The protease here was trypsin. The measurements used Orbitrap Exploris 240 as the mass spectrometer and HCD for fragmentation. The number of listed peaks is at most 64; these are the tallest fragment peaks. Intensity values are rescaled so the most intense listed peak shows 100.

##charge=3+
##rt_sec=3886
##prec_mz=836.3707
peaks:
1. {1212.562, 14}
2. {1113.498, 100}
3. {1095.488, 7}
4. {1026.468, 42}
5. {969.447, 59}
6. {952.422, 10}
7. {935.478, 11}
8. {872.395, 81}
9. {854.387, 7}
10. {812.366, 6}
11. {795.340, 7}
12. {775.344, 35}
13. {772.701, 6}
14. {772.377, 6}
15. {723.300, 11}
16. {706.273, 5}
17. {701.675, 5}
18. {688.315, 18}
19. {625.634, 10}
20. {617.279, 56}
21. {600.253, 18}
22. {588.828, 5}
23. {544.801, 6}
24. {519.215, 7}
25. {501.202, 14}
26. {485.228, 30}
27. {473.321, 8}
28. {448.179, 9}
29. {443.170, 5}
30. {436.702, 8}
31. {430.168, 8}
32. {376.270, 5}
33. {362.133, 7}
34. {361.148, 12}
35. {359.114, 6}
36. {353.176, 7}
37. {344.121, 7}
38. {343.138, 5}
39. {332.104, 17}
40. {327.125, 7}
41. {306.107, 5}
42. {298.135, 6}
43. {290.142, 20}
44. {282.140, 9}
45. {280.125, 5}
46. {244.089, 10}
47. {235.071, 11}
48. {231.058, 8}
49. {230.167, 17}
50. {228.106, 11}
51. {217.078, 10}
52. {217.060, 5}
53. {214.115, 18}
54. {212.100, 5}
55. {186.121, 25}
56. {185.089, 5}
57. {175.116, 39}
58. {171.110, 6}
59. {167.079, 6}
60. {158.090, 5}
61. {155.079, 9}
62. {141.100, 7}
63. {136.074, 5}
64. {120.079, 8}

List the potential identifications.
1) NVM(+15.99)SAFGLTDDQVSGPPSAPTEDR 99%

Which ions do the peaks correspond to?
  175.116 y1
  290.142 y2
  617.279 y5
  688.315 y6
  775.344 y7
  872.395 y8
  436.702 y8++
  969.447 y9
  485.228 y9++
  1026.468 y10
  1113.498 y11
  1212.562 y12
  214.115 b2
  361.148 b3
  448.179 b4
  519.215 b5
  723.300 b7
  158.090 y1-NH3
  600.253 y5-NH3
  854.387 y8-H2O
  952.422 y9-NH3
  1095.488 y11-H2O
  343.138 b3-H2O
  344.121 b3-NH3
  430.168 b4-H2O
  501.202 b5-H2O
  706.273 b7-NH3
  186.121 a2
  155.079 int(GP)
  167.079 int(PS-H2O)
  171.110 int(GL)
  185.089 int(PS)
  217.060 int(M(+15.99)S-H2O)
  217.078 int(TD)
  231.058 int(DD)
  235.071 int(M(+15.99)S)
  244.089 int(DQ)
  282.140 int(PPS)
  306.107 int(M(+15.99)SA)
  332.104 int(TDD)
  353.176 int(PPSA)
  359.114 int(DDQ)
  443.170 int(PTED)
  120.079 Imm-F

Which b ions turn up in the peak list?
b2, b3, b4, b5 and b7.